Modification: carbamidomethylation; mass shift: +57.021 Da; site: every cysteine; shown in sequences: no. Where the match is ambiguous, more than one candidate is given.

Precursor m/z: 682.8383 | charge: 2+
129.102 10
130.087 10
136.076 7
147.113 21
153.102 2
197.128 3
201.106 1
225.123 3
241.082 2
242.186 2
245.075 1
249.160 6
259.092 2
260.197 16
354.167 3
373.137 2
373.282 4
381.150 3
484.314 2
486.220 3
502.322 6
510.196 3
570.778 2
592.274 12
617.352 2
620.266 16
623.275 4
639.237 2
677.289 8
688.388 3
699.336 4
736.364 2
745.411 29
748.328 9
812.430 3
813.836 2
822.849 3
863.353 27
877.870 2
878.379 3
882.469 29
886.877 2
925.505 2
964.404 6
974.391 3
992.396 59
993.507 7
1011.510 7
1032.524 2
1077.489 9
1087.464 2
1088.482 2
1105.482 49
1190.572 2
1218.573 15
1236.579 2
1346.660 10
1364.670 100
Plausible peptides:
1) (pyro)-QLEEHGADELLK - 99%
Molecular formula: C59H93N15O22 | Theoretical neutral mass: 1363.6620 Da | Matched intensity: 88% | Backbone bonds with an ion: 10 of 11 | Measured neutral mass: 1363.662 Da | Order not fixed by the main ion series: Q1-L2
Interpreted peaks:
1364.670: precursor
992.396: b9
1105.482: b10
745.411: y7
882.469: y8
863.353: b8
147.113: y1
260.197: y2
620.266: b5
1218.573: b11
592.274: a5
130.087: y1-NH3
129.102: y1-H2O
1077.489: a10
748.328: b7
677.289: b6
993.507: y9-H2O
1011.510: y9
502.322: y4
964.404: a9
373.282: y3
225.123: b2
974.391: b9-H2O
688.388: y6
197.128: a2
354.167: b3
381.150: int HGAD
1087.464: b10-H2O
259.092: int EE
242.186: y2-H2O
373.137: int GADE
1190.572: a11
241.082: int EE-H2O
617.352: y5
570.778: y10 2+
484.314: y4-H2O
245.075: int DE

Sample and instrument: The study covers Spodoptera frugiperda and Trichoplusia ni. Enzyme: trypsin. The software merged each recognised isotope cluster into one peak at charge 1.